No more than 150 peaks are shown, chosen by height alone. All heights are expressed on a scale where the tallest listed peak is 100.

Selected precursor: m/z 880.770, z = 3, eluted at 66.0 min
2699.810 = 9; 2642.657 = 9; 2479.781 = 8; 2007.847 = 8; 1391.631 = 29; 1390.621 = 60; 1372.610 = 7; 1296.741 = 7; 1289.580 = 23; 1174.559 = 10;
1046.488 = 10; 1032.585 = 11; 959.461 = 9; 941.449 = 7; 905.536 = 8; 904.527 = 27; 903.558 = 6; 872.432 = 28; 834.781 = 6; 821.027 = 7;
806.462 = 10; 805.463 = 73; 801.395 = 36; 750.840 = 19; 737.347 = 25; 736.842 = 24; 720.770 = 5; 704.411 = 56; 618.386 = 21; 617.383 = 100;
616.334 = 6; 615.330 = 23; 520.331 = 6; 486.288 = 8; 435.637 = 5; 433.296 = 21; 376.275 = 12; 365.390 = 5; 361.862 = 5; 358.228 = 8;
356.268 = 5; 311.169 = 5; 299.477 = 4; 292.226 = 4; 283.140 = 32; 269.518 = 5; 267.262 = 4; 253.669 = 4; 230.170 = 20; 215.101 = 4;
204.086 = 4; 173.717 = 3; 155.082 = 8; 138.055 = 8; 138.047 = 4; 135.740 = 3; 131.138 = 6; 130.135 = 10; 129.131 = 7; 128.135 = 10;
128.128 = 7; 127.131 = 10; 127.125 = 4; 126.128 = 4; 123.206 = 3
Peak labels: y1 +K(tmt) (376.275) | y2 +G (433.296) | y3 +S (520.331) | y4 +P (617.383) | y5 +S (704.411) | y6 +T (805.463) | y7 +V (904.527) | y8 +Q (1032.585) | b1 +(tmt)-Q (358.228) | b2 +Q (486.288) | b3 +E (615.330) | b5 +GE (801.395) | b6 +A (872.432) | b7 +S (959.461) | b8 +S (1046.488) | b9 +Q (1174.559) | b10 +D (1289.580) | b7-H2O (941.449) | b11-CH4SO (1372.610) | tag ion (230.170) | reporter ion (126.128) | reporter ion (127.125) | reporter ion (127.131) | reporter ion (128.128) | reporter ion (128.135) | reporter ion (129.131) | reporter ion (130.135) | reporter ion (131.138) | b3 M+1 (616.334) | y4 M+1 (618.386) | y6 M+1 (806.462) | y7 M+1 (905.536)
Best candidate: (tmt)-QQEGEASSQDM(ox)TAQVTSPSGK(tmt) (confidence 0.90)
Formula: C101[13C]8H180N28[15N]2O43S
Theoretical neutral mass: 2639.2750 Da
Matched intensity: 64%
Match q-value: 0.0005
Order not fixed by the main ion series: G4-E5, M11-A13

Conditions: The sample derives from Homo sapiens. Sample conditions: material: lung tissue; clinical group: never-smoker lung adenocarcinoma without EGFR or ALK alteration; extract: tryptic peptides, high-pH reversed-phase fraction, global proteome; fraction: 12. Proteolysis: trypsin. Instrument: Q Exactive, HCD.